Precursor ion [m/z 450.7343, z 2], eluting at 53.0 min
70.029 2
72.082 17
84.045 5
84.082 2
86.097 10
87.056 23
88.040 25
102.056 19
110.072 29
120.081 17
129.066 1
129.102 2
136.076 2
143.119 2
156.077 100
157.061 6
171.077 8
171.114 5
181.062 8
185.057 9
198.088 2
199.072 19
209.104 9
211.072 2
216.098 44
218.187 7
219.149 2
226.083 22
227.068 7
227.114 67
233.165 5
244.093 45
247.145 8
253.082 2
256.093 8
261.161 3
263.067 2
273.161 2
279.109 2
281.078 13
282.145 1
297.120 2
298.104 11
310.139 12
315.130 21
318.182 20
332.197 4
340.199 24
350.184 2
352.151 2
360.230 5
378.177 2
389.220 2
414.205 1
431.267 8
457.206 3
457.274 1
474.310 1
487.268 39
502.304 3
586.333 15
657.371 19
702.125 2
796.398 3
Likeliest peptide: NEAVFIAH
Probability: 99%
Molecular formula: C41H61N11O12; Calculated mass: 899.4501 Da; Precursor mass error: +4.4 ppm; Matched intensity: 79%; Observed mass: 899.454 Da
Assignments:
70.029 2 ?
72.082 17 immonium V
84.045 5 immonium E-H2O
84.082 2 ?
86.097 10 immonium L/I
87.056 23 a1
88.040 25 ?
102.056 19 immonium E
110.072 29 immonium H
120.081 17 immonium F
129.066 1 ?
129.102 2 ?
136.076 2 ?
143.119 2 internal-AV-CO
156.077 100 y1
157.061 6 ?
171.077 8 ?
171.114 5 internal-AV
181.062 8 ?
185.057 9 ?
198.088 2 ?
199.072 19 ?
209.104 9 y2-H2O
211.072 2 ?
216.098 44 a2
218.187 7 ?
219.149 2 internal-VF-CO
226.083 22 b2-H2O
227.068 7 b2-NH3
227.114 67 y2
233.165 5 internal-FI-CO
244.093 45 b2
247.145 8 internal-VF
253.082 2 ?
256.093 8 ?
261.161 3 internal-FI
263.067 2 ?
273.161 2 ?
279.109 2 ?
281.078 13 ?
282.145 1 ?
297.120 2 b3-H2O
298.104 11 b3-NH3
310.139 12 ?
315.130 21 b3
318.182 20 internal-AVF
332.197 4 internal-FIA
340.199 24 y3
350.184 2 ?
352.151 2 ?
360.230 5 internal-VFI
378.177 2 ?
389.220 2 ?
414.205 1 ?
431.267 8 internal-AVFI
457.206 3 ?
457.274 1 ?
474.310 1 ?
487.268 39 y4
502.304 3 ?
586.333 15 y5
657.371 19 y6
702.125 2 ?
796.398 3 ?

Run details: The sample derives from Homo sapiens. Sample details: extract: MHC class I immunoprecipitated peptides. The peptides were analyzed without enzymatic digestion. Source instrument: orbitrap.